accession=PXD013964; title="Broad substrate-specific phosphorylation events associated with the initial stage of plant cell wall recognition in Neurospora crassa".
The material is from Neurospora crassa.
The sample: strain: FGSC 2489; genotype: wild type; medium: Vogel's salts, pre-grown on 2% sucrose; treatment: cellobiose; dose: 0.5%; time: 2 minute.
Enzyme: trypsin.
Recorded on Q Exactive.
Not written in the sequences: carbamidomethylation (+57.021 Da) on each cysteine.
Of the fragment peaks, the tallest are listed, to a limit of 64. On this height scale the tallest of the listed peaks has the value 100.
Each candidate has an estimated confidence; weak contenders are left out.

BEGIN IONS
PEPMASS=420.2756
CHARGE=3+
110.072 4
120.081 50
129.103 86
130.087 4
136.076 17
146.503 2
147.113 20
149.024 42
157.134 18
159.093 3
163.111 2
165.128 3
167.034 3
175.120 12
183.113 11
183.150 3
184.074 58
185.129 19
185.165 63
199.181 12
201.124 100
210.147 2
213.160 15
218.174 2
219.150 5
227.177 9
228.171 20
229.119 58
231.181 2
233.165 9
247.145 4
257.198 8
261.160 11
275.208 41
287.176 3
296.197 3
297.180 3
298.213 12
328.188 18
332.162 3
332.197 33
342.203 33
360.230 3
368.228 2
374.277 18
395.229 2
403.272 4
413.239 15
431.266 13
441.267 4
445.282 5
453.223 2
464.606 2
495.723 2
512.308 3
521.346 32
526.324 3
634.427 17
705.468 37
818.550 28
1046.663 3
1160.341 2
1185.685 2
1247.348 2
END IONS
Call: VLDLLAIFVKK
P(correct): 0.99
Calculated monoisotopic mass: 1257.8060 Da
Error: -0.9 ppm
Bonds covered: 9 of 10
Protein: DNA polymerase V (NCU02497, Q7SG67)
Peak assignments: Imm-F at 120.081, y1-H2O at 129.103, y1-NH3 at 130.087, y1 at 147.113, a2 at 185.165, b2 at 213.160, y2-H2O at 257.198, y2 at 275.208, LLA internal at 298.213, b3 at 328.188, AIF internal at 332.197, LDL internal at 342.203, IFV internal at 360.230, y3 at 374.277, DLLA internal at 413.239, AIFV internal at 431.266, b4 at 441.267, LAIF internal at 445.282, y4 at 521.346, y5 at 634.427, y6 at 705.468, y7 at 818.550, y9 at 1046.663